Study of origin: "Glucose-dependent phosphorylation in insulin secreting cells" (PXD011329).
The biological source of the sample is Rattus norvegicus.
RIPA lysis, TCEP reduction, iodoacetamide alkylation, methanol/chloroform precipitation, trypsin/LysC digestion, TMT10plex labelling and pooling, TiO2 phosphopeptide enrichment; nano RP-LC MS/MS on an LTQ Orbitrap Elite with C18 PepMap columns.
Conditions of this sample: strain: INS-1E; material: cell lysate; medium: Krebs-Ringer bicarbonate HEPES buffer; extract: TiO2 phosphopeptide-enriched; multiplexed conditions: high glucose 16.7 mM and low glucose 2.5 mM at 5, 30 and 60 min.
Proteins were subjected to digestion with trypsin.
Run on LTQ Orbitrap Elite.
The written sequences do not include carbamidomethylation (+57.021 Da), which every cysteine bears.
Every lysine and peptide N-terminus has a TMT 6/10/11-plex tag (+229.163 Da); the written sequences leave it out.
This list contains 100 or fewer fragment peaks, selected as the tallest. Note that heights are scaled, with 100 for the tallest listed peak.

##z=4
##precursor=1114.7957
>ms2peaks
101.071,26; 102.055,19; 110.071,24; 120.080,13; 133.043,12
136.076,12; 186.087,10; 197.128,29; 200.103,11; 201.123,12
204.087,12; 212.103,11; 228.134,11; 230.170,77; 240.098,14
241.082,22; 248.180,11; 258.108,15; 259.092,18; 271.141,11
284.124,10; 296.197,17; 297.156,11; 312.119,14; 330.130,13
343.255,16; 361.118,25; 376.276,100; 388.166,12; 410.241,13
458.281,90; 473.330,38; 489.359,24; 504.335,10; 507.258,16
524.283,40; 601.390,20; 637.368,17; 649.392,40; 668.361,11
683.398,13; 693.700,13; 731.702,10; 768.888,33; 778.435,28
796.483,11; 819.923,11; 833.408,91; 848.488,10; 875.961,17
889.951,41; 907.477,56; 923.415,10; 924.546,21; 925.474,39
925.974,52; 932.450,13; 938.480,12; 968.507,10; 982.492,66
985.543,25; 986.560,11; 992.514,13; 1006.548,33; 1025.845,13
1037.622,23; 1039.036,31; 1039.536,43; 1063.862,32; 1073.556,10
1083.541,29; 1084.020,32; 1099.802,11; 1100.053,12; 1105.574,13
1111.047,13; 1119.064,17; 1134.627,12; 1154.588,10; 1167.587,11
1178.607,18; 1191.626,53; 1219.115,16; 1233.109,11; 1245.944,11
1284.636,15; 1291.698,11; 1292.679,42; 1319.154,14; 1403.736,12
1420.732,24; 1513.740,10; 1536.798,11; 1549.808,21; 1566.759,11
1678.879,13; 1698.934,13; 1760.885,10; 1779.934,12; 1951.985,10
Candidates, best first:
1. LDPQLQLHCSDEIANLCAEEAAAQEQTGQVEECLK	very high
Mods: only the fixed ones; Theoretical neutral mass: 4455.1398 Da; Precursor mass error: +3.1 ppm; Explained intensity: 62%; Bond coverage: 23 of 34; Taxon: Rattus norvegicus
Fragment matches: 101.071 (Q immonium), 102.055 (E immonium), 110.071 (H immonium), 133.043 (C(cam) immonium), 186.087 (int(AN)), 200.103 (int(AQ)), 228.134 (int(NL)), 230.170 (tag ion), 240.098 (int(QE-H2O)), 241.082 (int(EE-H2O)), 258.108 (int(QE)), 259.092 (int(EE)), 271.141 (int(AAQ)), 312.119 (int(AEE-H2O)), 330.130 (int(AEE)), 343.255 (b1+), 361.118 (int(CAE)), 376.276 (y1+), 388.166 (int(NLC)), 458.281 (b2+), 489.359 (y2+), 649.392 (y3+), 683.398 (b4+), 768.888 (b11++), 778.435 (y4+), 796.483 (b5+), 833.408 (b12++), 889.951 (b13++), 907.477 (y5+), 924.546 (b6+), 925.474 (b14++), 925.974 (b14++ iso1), 982.492 (b15++), 1006.548 (y6+), 1037.622 (b7+), 1039.036 (b16++), 1039.536 (b16++ iso1), 1119.064 (b17++), 1154.588 (b18++), 1191.626 (y8+), 1292.679 (y9+), 1403.736 (b10-H2O+), 1420.732 (y10+), 1760.885 (b13-H2O+)